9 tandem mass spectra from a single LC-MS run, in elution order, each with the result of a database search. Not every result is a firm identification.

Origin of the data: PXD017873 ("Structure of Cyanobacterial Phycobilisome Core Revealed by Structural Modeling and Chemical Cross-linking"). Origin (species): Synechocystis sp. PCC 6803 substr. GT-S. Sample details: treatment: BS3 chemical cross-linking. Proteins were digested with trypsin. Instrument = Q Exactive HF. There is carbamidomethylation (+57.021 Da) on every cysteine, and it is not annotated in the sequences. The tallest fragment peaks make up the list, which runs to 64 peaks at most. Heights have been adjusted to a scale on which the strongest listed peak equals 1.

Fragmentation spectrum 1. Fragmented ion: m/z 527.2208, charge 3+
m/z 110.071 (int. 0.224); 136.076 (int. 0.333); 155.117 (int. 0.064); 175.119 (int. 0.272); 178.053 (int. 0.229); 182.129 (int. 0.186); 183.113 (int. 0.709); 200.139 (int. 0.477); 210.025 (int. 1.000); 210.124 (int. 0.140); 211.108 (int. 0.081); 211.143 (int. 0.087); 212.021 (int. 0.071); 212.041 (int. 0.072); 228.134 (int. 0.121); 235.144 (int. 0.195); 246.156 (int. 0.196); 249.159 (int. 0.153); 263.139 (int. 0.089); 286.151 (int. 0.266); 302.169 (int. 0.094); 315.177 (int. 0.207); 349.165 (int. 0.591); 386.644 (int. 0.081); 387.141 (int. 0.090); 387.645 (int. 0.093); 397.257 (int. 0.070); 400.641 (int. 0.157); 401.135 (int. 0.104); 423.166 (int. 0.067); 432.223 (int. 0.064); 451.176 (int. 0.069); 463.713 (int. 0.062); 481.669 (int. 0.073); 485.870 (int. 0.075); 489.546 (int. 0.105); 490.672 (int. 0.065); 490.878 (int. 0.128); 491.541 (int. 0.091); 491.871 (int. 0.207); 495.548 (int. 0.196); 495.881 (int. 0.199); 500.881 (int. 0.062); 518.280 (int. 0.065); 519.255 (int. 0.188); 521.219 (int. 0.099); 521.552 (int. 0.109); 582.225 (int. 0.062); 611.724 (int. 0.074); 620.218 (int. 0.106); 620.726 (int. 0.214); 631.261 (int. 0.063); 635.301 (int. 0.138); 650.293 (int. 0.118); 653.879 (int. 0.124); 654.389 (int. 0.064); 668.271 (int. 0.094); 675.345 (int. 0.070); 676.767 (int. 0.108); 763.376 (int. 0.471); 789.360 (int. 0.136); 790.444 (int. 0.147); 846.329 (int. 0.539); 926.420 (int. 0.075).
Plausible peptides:
1. QVLGNDHLMSQER, carrying an iron(III) ion in place of three protons (+52.911 Da) at an undetermined site	0.90
Annotated peaks:
200.139  a2
763.376  y6
175.119  y1
286.151  y2-H2O
110.071  H immonium
519.255  y4
210.124  b2-H2O
228.134  b2
650.293  y5
521.552  prec-NH3 3+
676.767  y11 2+
620.218  y10 2+
521.219  prec-H2O 3+
211.108  b2-NH3
432.223  y3

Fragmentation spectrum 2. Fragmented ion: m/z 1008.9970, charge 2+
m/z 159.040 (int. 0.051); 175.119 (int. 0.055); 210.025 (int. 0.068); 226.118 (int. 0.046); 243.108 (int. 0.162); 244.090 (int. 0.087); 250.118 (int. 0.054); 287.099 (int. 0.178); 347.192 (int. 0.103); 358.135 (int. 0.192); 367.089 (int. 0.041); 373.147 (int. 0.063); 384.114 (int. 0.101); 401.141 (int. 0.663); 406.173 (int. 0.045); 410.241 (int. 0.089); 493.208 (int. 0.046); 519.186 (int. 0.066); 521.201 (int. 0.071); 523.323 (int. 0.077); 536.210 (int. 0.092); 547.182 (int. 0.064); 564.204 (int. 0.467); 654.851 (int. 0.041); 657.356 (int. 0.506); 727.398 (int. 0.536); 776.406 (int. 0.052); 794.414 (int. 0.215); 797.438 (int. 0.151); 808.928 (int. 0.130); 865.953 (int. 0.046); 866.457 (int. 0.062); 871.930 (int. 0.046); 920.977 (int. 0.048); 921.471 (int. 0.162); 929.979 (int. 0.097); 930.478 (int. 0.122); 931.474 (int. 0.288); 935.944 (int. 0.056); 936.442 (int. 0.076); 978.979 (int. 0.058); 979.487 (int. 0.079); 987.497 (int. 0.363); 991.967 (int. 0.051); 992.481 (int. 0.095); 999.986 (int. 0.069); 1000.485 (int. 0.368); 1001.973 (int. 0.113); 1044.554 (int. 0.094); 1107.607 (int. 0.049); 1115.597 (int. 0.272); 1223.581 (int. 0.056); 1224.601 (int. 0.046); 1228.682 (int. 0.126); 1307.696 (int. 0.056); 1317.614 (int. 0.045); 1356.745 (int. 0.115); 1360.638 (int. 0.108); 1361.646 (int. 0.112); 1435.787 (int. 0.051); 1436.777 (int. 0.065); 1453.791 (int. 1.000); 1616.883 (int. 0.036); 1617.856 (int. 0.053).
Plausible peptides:
1. [Carbamyl]-DQNYPGAIAIHHPNVAEK	0.85
Elemental formula: C88H133N27O28 | Error: -0.9 ppm
Annotated peaks:
1453.791  y14
401.141  b3
727.398  y14 2+
657.356  y6
564.204  b4
1000.485  prec-NH3 2+
931.474  y8
1115.597  y10
794.414  y7
287.099  b2
243.108  internal QN
921.471  y17-NH3 2+
808.928  y15 2+
1228.682  y11
930.478  y17 2+ M+1
1356.745  y13
1361.646  b12 M+1
1360.638  b12
347.192  y3
384.114  b3-NH3
929.979  y17 2+
1044.554  y9
536.210  a4
410.241  internal PGAIA
523.323  internal PGAIAI
936.442  b17 2+ M+1
999.986  prec-H2O 2+
1436.777  y14-NH3
547.182  b4-NH3
373.147  a3
866.457  y16 2+ M+1
935.944  b17 2+
1223.581  b11
776.406  y7-H2O
159.040  b1
1435.787  y14-H2O
920.977  y17-H2O 2+
226.118  internal PGA
865.953  y16 2+
406.173  internal QNY

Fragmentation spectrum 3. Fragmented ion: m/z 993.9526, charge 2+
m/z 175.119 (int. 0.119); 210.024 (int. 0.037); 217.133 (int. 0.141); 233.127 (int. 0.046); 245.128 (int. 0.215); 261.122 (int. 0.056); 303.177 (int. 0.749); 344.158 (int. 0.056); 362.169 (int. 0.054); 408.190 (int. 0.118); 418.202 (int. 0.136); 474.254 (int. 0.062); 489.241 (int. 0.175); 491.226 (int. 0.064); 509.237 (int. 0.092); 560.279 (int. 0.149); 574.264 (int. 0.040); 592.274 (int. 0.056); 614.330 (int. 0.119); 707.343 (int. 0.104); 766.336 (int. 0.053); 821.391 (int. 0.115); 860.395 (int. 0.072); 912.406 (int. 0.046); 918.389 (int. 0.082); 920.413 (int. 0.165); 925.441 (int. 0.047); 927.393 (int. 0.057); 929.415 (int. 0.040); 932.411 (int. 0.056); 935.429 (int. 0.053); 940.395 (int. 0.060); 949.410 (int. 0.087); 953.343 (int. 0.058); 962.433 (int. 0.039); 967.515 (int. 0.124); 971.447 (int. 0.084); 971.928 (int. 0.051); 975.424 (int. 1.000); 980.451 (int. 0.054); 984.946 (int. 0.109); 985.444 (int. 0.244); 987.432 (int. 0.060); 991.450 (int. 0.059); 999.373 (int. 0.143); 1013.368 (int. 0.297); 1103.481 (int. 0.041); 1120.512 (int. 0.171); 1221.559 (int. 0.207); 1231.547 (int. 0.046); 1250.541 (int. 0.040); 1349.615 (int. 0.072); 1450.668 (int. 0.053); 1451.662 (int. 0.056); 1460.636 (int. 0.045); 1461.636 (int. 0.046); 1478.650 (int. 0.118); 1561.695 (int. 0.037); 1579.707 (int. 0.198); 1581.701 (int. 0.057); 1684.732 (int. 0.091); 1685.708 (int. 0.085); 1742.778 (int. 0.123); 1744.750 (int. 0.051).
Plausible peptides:
1. FPYTT[Formyl]QTQGNNFAADQR	0.90
Elemental formula: C86H123N25O30 | Error: +2.0 ppm
Annotated peaks:
975.424  y9-NH3
303.177  y2
985.444  prec-NH3 2+
245.128  b2
1221.559  y11
1579.707  y14
489.241  y4
1120.512  y10
920.413  y16 2+
560.279  y5
217.133  a2
418.202  y3
1742.778  y15
175.119  y1
408.190  b3
1478.650  y13
821.391  y7
984.946  prec-H2O 2+
707.343  y6
509.237  b4
1684.732  b15
1349.615  y12
491.226  b4-H2O
344.158  internal PYT-H2O
261.122  internal PY
362.169  internal PYT
766.336  b6
935.429  y8
1461.636  y13-NH3
233.127  internal PY-CO
1460.636  y13-H2O
1103.481  y10-NH3
1561.695  y14-H2O

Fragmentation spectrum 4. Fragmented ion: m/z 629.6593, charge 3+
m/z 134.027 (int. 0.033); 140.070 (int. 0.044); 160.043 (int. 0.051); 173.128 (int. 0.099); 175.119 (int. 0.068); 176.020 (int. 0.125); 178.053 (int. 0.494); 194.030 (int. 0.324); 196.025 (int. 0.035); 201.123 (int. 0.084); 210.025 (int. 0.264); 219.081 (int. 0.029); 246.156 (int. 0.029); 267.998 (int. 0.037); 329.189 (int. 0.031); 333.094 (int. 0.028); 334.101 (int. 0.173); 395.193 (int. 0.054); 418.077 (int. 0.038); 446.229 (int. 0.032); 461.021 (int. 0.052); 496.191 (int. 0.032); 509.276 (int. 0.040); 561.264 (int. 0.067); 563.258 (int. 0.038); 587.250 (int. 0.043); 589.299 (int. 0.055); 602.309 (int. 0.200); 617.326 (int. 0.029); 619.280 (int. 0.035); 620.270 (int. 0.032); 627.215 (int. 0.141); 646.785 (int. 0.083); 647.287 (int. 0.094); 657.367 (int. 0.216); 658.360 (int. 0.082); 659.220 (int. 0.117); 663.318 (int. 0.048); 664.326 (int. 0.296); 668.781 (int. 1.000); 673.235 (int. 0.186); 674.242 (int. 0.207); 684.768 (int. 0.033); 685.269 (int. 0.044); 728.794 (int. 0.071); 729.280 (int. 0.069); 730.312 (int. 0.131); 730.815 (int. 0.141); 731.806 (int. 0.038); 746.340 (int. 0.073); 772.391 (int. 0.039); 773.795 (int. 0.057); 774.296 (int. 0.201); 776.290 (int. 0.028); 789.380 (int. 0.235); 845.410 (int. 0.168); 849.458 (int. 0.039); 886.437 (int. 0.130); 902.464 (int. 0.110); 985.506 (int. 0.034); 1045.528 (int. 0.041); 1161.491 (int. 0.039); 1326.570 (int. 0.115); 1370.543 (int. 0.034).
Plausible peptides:
1. M[Oxidation]KE[Methyl]AALDIVNDPNGITR	0.45
2. M[Oxidation]K[Methyl]EAALDIVNDPNGITR	0.40
The peaks do not settle the modification site.
Annotated peaks (top candidate):
664.326  b12 2+
789.380  b7
657.367  y6
886.437  y8
902.464  b8
175.119  y1
561.264  b5
395.193  b7 2+
772.391  y7
985.506  y9
329.189  y6 2+

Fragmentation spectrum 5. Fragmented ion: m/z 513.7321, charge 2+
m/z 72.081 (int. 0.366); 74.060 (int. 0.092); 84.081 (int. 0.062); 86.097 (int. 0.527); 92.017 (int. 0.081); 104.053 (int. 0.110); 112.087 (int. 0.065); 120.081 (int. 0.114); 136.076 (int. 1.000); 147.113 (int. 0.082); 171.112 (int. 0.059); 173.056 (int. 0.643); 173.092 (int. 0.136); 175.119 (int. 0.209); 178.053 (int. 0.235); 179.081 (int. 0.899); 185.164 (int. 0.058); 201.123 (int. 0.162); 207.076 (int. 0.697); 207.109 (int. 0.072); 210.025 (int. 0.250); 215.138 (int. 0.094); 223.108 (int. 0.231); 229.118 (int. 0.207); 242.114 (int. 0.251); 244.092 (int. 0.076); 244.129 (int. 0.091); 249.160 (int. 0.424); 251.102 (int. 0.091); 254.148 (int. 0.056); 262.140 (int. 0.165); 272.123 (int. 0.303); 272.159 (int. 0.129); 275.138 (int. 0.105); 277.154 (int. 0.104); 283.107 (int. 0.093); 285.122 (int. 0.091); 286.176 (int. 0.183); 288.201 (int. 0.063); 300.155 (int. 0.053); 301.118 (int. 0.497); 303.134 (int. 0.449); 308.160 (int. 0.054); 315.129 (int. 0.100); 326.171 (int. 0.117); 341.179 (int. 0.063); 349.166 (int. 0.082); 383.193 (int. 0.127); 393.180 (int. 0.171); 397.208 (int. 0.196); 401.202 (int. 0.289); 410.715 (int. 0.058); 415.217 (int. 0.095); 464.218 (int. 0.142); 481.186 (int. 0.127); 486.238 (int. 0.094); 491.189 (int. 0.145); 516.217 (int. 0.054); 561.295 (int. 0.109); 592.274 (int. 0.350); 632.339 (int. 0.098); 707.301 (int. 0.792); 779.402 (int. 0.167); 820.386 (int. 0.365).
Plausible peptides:
1. [Carbamyl]-YLDGAAMDK	0.90
Elemental formula: C43H67N11O16S | Error: +0.8 ppm
Annotated peaks:
136.076  Y immonium
179.081  a1
707.301  y7
207.076  b1
173.056  internal DG
86.097  L/I immonium
820.386  y8
592.274  y6
229.118  internal LD
393.180  y3
262.140  y2
201.123  internal LD-CO
464.218  y4
104.053  M immonium
315.129  internal DGAA
244.129  y2-H2O
147.113  y1
244.092  internal DGA
84.081  K-NH3 immonium

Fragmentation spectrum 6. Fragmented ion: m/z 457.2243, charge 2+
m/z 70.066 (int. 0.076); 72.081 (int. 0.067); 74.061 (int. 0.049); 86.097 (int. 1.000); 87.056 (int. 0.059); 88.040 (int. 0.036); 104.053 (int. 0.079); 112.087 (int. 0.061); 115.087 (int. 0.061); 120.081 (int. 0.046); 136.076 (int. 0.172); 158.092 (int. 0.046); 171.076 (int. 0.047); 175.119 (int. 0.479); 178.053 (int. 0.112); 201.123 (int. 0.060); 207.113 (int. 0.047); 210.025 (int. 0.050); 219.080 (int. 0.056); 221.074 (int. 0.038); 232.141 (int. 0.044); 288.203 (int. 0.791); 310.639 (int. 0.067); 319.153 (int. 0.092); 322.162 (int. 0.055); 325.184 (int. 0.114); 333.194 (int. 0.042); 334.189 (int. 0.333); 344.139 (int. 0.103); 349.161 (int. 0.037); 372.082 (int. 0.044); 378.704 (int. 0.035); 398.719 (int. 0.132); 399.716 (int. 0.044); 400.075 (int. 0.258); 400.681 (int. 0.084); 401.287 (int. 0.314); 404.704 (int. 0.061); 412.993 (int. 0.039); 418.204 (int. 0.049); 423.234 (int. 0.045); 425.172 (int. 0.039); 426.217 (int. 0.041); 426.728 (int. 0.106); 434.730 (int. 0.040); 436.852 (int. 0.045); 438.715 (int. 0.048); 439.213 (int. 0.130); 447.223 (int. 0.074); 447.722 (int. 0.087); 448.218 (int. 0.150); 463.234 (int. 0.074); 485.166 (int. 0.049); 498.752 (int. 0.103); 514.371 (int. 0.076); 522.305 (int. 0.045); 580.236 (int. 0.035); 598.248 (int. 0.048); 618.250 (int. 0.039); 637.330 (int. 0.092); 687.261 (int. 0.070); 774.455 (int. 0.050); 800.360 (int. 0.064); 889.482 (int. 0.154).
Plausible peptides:
1. DMEIILR + an aluminium ion in place of three protons (+23.958 Da) (site open)	0.90
Annotated peaks:
86.097  L/I immonium
288.203  y2
175.119  y1
401.287  y3
400.075  b3
448.218  prec-H2O 2+
104.053  M immonium
514.371  y4
112.087  R-NH3 immonium
774.455  y6
158.092  y1-NH3
372.082  a3

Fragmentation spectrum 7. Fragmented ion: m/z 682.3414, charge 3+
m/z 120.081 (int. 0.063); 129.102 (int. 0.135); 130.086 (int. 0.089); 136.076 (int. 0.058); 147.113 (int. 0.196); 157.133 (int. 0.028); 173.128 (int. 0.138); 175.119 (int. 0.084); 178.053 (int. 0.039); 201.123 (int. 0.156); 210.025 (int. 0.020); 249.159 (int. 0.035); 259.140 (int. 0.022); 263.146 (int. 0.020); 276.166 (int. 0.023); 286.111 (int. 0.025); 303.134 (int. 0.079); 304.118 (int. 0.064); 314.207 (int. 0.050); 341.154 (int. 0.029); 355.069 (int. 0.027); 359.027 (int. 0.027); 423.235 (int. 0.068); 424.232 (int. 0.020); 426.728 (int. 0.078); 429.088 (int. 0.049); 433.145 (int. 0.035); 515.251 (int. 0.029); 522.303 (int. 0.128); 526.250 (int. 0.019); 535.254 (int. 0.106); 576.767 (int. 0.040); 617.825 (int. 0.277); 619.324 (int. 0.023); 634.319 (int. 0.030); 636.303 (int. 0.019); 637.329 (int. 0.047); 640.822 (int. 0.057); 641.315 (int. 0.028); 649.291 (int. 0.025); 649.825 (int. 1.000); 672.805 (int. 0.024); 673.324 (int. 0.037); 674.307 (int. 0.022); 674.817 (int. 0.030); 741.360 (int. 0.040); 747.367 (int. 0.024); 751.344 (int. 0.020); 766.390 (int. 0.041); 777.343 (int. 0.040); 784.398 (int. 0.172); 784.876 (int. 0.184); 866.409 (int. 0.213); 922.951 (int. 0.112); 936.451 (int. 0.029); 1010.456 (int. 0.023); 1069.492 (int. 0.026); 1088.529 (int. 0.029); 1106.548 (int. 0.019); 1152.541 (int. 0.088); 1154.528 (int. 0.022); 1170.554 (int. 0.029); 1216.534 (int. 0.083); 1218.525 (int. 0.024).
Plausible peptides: no confident match

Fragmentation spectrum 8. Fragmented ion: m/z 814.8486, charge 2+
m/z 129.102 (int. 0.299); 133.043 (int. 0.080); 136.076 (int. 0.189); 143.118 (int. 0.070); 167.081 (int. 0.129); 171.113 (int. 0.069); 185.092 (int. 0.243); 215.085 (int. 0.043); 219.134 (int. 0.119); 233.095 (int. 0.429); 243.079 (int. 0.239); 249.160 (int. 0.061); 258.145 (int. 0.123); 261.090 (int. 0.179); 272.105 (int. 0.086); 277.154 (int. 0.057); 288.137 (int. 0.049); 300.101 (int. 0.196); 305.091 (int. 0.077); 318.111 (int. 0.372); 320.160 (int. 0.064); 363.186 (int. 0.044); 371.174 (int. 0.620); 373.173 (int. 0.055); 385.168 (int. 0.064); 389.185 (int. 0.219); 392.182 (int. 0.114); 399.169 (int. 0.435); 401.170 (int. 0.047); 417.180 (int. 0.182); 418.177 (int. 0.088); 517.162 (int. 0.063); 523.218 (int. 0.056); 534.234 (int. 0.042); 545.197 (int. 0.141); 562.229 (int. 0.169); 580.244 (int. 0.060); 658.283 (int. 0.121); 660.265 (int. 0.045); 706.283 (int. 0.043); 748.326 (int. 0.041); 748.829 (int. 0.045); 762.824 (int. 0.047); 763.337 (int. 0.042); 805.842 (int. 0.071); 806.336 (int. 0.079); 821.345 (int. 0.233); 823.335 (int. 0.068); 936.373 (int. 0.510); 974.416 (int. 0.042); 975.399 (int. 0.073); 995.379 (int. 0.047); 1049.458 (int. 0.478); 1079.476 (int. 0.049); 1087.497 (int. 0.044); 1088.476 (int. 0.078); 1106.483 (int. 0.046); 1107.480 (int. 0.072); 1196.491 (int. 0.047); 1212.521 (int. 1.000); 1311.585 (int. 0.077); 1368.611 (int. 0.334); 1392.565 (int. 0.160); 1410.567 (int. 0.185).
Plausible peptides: no reliable match

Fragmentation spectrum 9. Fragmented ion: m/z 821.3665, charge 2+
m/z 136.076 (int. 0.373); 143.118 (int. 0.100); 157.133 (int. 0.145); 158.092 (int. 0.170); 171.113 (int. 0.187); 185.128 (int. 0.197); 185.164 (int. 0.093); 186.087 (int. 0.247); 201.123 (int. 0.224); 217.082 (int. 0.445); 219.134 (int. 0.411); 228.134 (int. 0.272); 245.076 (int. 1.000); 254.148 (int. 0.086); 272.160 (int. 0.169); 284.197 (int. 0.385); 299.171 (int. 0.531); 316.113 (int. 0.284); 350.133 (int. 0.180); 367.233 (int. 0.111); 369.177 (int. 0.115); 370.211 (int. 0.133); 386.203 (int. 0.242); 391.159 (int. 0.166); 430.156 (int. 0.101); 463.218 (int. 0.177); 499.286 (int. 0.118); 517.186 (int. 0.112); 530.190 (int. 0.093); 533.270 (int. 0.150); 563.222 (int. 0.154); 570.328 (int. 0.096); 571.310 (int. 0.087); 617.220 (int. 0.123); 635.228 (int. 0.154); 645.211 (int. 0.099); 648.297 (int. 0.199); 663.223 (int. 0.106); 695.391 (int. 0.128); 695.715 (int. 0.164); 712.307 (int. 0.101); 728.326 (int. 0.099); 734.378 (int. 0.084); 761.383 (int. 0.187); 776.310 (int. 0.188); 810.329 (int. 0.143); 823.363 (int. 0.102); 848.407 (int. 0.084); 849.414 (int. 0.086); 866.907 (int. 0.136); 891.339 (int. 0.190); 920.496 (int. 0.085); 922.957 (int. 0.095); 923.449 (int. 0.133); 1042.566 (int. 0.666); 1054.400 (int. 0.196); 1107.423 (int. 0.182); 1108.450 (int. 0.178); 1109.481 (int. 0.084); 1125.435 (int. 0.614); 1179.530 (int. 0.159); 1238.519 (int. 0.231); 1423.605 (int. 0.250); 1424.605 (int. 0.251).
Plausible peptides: no confident match